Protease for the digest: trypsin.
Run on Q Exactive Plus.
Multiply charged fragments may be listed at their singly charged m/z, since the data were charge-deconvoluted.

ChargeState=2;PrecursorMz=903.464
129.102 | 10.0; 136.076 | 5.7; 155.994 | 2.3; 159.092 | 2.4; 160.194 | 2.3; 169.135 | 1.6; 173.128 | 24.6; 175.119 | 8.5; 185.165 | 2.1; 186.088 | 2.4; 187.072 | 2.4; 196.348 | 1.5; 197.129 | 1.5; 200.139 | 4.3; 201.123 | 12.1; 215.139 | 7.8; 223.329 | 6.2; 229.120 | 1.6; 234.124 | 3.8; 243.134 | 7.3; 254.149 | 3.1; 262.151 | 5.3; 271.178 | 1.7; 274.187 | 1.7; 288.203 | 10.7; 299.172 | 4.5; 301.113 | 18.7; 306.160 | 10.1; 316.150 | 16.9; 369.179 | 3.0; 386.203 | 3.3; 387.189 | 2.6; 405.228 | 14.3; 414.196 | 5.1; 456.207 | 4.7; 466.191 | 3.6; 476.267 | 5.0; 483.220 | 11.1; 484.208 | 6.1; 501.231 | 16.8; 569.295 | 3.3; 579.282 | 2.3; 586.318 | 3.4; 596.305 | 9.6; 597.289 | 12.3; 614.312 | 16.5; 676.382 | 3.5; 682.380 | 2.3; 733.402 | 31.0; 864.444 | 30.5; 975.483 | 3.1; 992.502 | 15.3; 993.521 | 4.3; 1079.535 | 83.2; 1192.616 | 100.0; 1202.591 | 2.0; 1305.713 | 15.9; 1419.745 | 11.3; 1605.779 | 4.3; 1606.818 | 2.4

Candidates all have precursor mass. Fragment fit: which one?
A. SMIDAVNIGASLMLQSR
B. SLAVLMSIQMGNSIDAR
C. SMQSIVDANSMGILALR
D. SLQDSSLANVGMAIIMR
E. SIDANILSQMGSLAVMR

Candidate E. Count the b and y ions that match: 2 for A, 3 for B, 2 for C, 4 for D and 17 for E.

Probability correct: 99%
What each peak is: 173.128 a2; 175.119 y1; 186.088 AN internal; 187.072 DA internal; 201.123 b2; 229.120 ID internal; 299.172 ANI internal; 301.113 DAN internal; 306.160 y2; 316.150 b3; 369.179 b4-H2O; 387.189 b4; 405.228 y3; 414.196 IDAN internal; 476.267 y4; 483.220 b5-H2O; 484.208 b5-NH3; 501.231 b5; 586.318 a6; 596.305 b6-H2O; 597.289 b6-NH3; 614.312 b6; 676.382 y6; 733.402 y7; 864.444 y8; 975.483 y9-NH3; 992.502 y9; 1079.535 y10; 1192.616 y11; 1305.713 y12; 1419.745 y13